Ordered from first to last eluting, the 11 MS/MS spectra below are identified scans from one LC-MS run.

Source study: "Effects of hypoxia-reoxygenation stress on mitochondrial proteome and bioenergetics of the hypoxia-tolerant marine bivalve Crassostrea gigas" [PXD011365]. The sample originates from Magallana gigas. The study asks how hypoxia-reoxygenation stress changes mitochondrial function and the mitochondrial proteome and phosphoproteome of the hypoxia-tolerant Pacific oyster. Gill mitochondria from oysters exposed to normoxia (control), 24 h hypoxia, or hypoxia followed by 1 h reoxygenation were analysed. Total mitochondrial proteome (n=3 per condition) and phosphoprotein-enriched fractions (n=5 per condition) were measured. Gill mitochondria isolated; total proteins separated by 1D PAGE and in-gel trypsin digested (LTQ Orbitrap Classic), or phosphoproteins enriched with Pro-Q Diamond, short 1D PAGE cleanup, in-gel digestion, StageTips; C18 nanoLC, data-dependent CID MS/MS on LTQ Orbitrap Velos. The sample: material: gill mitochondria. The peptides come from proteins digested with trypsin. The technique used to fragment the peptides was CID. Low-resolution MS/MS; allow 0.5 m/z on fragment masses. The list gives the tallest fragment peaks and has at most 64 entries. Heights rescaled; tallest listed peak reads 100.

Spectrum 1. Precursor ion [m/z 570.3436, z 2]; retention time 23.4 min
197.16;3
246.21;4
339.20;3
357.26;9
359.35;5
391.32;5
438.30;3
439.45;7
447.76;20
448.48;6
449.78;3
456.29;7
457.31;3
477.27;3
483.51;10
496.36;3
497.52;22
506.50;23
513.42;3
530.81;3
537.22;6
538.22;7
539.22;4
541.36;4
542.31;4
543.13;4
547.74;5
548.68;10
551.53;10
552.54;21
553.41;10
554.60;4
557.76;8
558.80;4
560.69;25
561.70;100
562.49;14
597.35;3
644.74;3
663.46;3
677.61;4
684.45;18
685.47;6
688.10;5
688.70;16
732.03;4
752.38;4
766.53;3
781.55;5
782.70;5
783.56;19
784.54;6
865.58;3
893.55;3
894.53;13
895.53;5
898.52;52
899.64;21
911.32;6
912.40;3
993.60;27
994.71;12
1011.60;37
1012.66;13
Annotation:
m/z 246.21: y2
m/z 359.35: y3
m/z 496.36: y4
m/z 597.35: y5
m/z 684.45: y6
m/z 783.56: y7
m/z 898.52: y8
m/z 449.78: y8^2
m/z 1011.60: y9
m/z 506.50: y9^2
m/z 357.26: b3
m/z 456.29: b4
m/z 781.55: b7
m/z 894.53: b8
m/z 447.76: b8^2
m/z 993.60: b9
m/z 766.53: y7-NH3
m/z 339.20: b3-H2O
m/z 438.30: b4-H2O
m/z 497.52: b9^2 or y9-H2O^2
m/z 561.70: prec-H2O^2
m/z 457.31: b4 iso1
m/z 685.47: y6 iso1
m/z 784.54: y7 iso1
m/z 895.53: b8 iso1
m/z 899.64: y8 iso1
m/z 994.71: b9 iso1
m/z 1012.66: y9 iso1
Possible peptides: {"KIDVSTHLVK": "99%"}
Monoisotopic mass: 1138.6710 Da; Share of listed intensity explained: 65%; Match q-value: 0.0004; Observed mass: 1138.673 Da; Residues the ladder does not order: none

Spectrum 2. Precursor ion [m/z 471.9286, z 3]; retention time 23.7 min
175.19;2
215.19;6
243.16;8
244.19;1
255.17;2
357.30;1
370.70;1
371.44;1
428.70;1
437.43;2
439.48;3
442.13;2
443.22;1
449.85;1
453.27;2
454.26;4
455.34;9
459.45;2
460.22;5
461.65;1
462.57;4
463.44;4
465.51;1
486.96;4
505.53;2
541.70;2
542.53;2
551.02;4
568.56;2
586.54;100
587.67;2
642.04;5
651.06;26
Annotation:
m/z 460.22: y5
m/z 486.96: y10^2
m/z 551.02: y11^2
m/z 586.54: y12^2
m/z 651.06: y13^2
m/z 243.16: b2
m/z 642.04: y13-H2O^2
m/z 215.19: a2
Possible peptides: {"IEAQVQDAVGKGAK": "90%"}
Monoisotopic mass: 1412.7623 Da; Share of listed intensity explained: 74%; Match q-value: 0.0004; Observed mass: 1412.764 Da; Residues the ladder does not order: V5-V9, G10-K14

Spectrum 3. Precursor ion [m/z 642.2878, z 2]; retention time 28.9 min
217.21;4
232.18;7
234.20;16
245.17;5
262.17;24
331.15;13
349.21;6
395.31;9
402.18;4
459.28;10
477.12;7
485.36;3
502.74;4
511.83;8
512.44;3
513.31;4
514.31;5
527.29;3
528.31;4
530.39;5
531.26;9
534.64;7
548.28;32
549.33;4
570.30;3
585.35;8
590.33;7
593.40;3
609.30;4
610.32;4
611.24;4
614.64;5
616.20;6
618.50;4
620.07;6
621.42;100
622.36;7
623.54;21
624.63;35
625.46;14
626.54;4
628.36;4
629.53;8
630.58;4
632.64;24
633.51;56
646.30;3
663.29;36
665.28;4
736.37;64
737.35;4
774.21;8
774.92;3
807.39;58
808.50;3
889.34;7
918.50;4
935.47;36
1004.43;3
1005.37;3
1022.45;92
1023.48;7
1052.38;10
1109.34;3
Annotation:
m/z 232.18: y2
m/z 395.31: y3
m/z 621.42: y5
m/z 736.37: y6
m/z 807.39: y7
m/z 935.47: y8
m/z 1022.45: y9
m/z 511.83: y9^2
m/z 585.35: y10^2
m/z 262.17: b2
m/z 349.21: b3
m/z 548.28: b5
m/z 663.29: b6
m/z 889.34: b8
m/z 1052.38: b9
m/z 918.50: y8-NH3
m/z 1004.43: y9-H2O
m/z 245.17: b2-NH3
m/z 331.15: b3-H2O
m/z 531.26: b5-NH3
m/z 646.30: b6-NH3
m/z 234.20: a2
m/z 459.28: b4-H2O or y8-H2O^2
m/z 633.51: prec-H2O^2
m/z 549.33: b5 iso1
m/z 622.36: y5 iso1
m/z 737.35: y6 iso1
m/z 808.50: y7 iso1
m/z 1023.48: y9 iso1
Possible peptides: {"NFSQADPEYGR": "99%"}
Monoisotopic mass: 1282.5578 Da; Share of listed intensity explained: 73%; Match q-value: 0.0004; Observed mass: 1282.561 Da; Residues the ladder does not order: P7-E8, G10-R11

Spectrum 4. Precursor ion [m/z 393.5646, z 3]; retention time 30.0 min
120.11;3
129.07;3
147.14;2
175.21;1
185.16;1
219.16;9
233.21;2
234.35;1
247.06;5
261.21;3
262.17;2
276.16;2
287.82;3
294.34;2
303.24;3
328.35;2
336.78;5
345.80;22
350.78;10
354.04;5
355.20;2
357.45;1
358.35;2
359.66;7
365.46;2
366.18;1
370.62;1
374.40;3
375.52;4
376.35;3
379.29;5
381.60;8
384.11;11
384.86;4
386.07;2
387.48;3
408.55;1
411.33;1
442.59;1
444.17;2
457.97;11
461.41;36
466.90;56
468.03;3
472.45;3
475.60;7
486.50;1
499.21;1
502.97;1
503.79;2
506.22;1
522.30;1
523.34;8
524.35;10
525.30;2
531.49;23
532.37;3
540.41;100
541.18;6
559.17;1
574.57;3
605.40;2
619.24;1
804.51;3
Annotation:
m/z 374.40: y3
m/z 461.41: y4
m/z 574.57: y5
m/z 287.82: y5^2
m/z 804.51: y7
m/z 466.90: y8^2
m/z 540.41: y9^2
m/z 375.52: b3
m/z 605.40: b5
m/z 303.24: b5^2
m/z 457.97: y8-H2O^2
m/z 531.49: y9-H2O^2
m/z 350.78: b6-H2O^2
m/z 219.16: a2
m/z 120.11: F immonium
Possible peptides: {"VFKETLSNIK": "99%"}
Monoisotopic mass: 1177.6707 Da; Share of listed intensity explained: 61%; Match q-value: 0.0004; Source protein: Cytochrome b-c1 complex subunit 2, mitochondrial (CGI_10005784, K1QLS3); Observed mass: 1177.672 Da; Residues the ladder does not order: E4-T5, N8-K10

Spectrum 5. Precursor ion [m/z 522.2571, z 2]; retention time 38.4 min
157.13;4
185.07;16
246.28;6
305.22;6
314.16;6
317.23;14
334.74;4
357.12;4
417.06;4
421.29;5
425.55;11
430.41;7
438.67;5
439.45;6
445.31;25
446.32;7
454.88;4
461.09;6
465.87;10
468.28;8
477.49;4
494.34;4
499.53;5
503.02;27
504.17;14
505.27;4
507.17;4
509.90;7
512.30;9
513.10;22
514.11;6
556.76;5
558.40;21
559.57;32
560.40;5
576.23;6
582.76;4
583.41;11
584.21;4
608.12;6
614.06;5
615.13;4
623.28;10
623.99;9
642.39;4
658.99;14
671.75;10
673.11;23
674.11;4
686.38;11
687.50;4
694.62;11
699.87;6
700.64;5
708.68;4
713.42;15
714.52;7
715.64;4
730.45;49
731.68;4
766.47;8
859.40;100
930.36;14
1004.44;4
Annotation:
m/z 305.22: y3
m/z 468.28: y4
m/z 583.41: y5
m/z 730.45: y6
m/z 859.40: y7
m/z 930.36: y8
m/z 465.87: y8^2
m/z 185.07: b2
m/z 314.16: b3
m/z 576.23: b5
m/z 713.42: y6-NH3
m/z 558.40: b5-H2O
m/z 157.13: a2
m/z 513.10: prec-H2O^2
m/z 714.52: y6-NH3 iso1
Possible peptides: {"LAEFDYSAK": "99%"}
Monoisotopic mass: 1042.4971 Da; Share of listed intensity explained: 43%; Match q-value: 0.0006; Observed mass: 1042.500 Da; Residues the ladder does not order: S7-K9

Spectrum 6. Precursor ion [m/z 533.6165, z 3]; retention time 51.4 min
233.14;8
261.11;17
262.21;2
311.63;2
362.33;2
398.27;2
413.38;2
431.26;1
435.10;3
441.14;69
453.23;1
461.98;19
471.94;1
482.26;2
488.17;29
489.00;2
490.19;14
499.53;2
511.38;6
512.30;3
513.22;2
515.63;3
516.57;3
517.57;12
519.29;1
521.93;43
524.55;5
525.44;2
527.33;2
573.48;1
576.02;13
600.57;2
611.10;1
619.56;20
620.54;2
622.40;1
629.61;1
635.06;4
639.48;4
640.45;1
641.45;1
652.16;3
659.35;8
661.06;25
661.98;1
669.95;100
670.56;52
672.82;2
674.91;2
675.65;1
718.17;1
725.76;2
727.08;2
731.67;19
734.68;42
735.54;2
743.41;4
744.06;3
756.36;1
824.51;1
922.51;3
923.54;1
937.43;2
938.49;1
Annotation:
m/z 511.38: y4
m/z 639.48: y5
m/z 922.51: y7
m/z 461.98: y7^2
m/z 576.02: y9^2
m/z 619.56: y10^2
m/z 743.41: y12^2
m/z 727.08: b12^2
m/z 517.57: y8-H2O^2
m/z 734.68: y12-H2O^2
m/z 490.19: y12-H2O^3
m/z 659.35: b6-H2O
m/z 233.14: a2
m/z 261.11: y2 or b2
m/z 661.06: b11-H2O^2 or y11-H2O^2
m/z 669.95: y11^2 or b11^2
m/z 512.30: y4 iso1
m/z 640.45: y5 iso1
m/z 923.54: y7 iso1
Possible peptides: {"LFTSVEPWQLHNK": "99%"}
Monoisotopic mass: 1597.8253 Da; Share of listed intensity explained: 51%; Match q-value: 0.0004; Observed mass: 1597.828 Da; Residues the ladder does not order: F2-T3, V5-E6, P7-W8, L10-N12

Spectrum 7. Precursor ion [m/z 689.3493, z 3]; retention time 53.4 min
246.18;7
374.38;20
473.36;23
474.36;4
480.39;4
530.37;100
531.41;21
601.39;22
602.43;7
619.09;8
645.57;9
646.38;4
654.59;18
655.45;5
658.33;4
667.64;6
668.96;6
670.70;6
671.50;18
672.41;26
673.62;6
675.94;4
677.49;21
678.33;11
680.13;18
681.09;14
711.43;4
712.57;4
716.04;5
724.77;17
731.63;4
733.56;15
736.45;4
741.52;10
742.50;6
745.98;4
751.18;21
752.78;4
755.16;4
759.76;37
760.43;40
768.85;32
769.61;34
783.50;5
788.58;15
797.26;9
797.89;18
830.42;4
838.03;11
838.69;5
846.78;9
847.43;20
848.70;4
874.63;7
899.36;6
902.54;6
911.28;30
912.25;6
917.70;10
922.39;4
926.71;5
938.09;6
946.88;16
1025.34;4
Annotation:
m/z 246.18: y2
m/z 374.38: y3
m/z 473.36: y4
m/z 530.37: y5
m/z 601.39: y6
m/z 830.42: y9
m/z 926.71: y17^2
m/z 619.09: b10^2
m/z 654.59: b11^2
m/z 733.56: b13^2
m/z 768.85: b14^2
m/z 797.26: b15^2
m/z 911.28: b17^2
m/z 946.88: b18^2
m/z 671.50: y7-NH3
m/z 741.52: y8-H2O
m/z 917.70: y17-H2O^2
m/z 645.57: b11-H2O^2
m/z 788.58: b15-H2O^2
m/z 838.03: b16-H2O^2
m/z 474.36: y4 iso1
m/z 531.41: y5 iso1
m/z 602.43: y6 iso1
Possible peptides: {"TIDNKYWSLDAASAGVQAR": "98%"}
Monoisotopic mass: 2065.0229 Da; Share of listed intensity explained: 49%; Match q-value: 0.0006; Observed mass: 2065.026 Da; Residues the ladder does not order: T1-I2, D3-D10, A12-S13

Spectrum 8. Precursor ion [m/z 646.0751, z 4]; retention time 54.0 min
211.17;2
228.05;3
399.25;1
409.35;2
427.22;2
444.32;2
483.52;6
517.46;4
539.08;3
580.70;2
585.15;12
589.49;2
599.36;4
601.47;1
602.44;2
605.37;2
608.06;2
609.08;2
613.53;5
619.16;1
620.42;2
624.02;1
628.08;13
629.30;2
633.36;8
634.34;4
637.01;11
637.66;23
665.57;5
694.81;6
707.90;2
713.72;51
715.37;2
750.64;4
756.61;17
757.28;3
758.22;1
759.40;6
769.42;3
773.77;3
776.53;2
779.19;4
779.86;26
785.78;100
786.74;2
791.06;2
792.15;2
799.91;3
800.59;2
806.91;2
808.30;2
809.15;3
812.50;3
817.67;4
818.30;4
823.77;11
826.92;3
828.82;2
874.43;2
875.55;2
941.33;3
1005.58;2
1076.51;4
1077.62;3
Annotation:
m/z 769.42: y7
m/z 628.08: y16^3
m/z 785.78: y21^3
m/z 823.77: y22^3
m/z 228.05: b2
m/z 444.32: b4
m/z 809.15: b14^2
m/z 211.17: b2-NH3
m/z 713.72: y19^3 or b18^3
m/z 756.61: y20^3 or b20^3
m/z 779.86: y21-NH3^3 or y21-H2O^3
Possible peptides: {"LNSEGSLPQYFKDHPVYYAGPAK": "95%"}
Monoisotopic mass: 2580.2649 Da; Share of listed intensity explained: 55%; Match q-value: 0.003; Observed mass: 2580.271 Da; Residues the ladder does not order: S3-E4, G5-L7, P8-H14, P15-V16, Y17-K23

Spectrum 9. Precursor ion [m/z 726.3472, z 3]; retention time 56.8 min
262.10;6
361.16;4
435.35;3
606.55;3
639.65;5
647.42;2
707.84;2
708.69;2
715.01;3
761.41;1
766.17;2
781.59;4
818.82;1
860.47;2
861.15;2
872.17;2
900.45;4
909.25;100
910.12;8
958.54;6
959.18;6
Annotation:
m/z 435.35: y3
m/z 647.42: y5
m/z 761.41: y6
m/z 781.59: y13^2
m/z 909.25: y16^2
m/z 606.55: y16^3
m/z 958.54: y17^2
m/z 639.65: y17^3
m/z 262.10: b2
m/z 361.16: b3
m/z 708.69: b13^2
m/z 872.17: b16^2
Possible peptides: {"FNVPTGFGIHQSMNPDPYR": "90%"}
Monoisotopic mass: 2176.0160 Da; Share of listed intensity explained: 83%; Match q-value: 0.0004; Observed mass: 2176.020 Da; Residues the ladder does not order: F1-N2, P4-G6, F7-M13, P15-D16, P17-R19

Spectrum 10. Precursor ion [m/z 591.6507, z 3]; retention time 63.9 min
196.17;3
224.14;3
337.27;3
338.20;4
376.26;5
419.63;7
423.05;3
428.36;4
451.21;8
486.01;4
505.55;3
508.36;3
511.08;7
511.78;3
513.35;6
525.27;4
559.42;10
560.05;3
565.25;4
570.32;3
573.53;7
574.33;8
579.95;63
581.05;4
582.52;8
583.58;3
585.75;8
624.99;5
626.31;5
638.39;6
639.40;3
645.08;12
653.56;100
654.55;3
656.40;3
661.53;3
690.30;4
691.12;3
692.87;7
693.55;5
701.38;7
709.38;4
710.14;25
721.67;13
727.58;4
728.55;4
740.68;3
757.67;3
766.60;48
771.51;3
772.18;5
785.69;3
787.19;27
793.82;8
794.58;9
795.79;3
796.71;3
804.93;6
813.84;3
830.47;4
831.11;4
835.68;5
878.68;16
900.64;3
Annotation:
m/z 376.26: y3
m/z 513.35: y4
m/z 626.31: y5
m/z 428.36: y7^2
m/z 559.42: y9^2
m/z 653.56: y11^2
m/z 710.14: y12^2
m/z 766.60: y13^2
m/z 525.27: b5
m/z 656.40: b6
m/z 574.33: b10^2
m/z 337.27: b3-H2O
m/z 638.39: b6-H2O
m/z 585.75: prec-H2O^3
Possible peptides: {"QILLGMFDQTIHTQK": "99%"}
Monoisotopic mass: 1771.9291 Da; Share of listed intensity explained: 42%; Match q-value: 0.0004; Observed mass: 1771.930 Da; Residues the ladder does not order: Q1-I2, F7-D8, Q9-T10, T13-K15

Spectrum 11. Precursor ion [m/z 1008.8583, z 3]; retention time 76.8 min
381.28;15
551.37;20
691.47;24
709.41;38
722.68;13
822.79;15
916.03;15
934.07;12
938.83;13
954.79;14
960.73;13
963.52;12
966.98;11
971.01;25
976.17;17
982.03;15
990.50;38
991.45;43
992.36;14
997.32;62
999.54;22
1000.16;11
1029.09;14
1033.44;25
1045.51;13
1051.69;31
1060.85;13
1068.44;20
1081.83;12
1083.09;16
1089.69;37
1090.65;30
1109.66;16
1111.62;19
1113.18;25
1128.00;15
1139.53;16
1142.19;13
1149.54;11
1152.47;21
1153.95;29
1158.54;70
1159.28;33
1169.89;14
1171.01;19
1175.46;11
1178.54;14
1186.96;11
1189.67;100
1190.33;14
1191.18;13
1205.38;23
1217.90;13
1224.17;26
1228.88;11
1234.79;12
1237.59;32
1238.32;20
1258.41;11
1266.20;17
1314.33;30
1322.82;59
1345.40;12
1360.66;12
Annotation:
m/z 381.28: y3
m/z 551.37: y5
m/z 709.41: y7
m/z 916.03: b17^2
m/z 1045.51: b19^2
m/z 1158.54: b21^2
m/z 1237.59: b23^2
m/z 1266.20: b24^2
m/z 1322.82: b25^2
m/z 971.01: b18-H2O^2
Possible peptides: {"QGVSYNNERDLLASGILQMILGTGISM[Oxidation]K": "90%"}
Monoisotopic mass: 3023.5420 Da; Share of listed intensity explained: 21%; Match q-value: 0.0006; Observed mass: 3023.553 Da; Residues the ladder does not order: Q1-L17, Q18-M19, G22-T23, S26-K28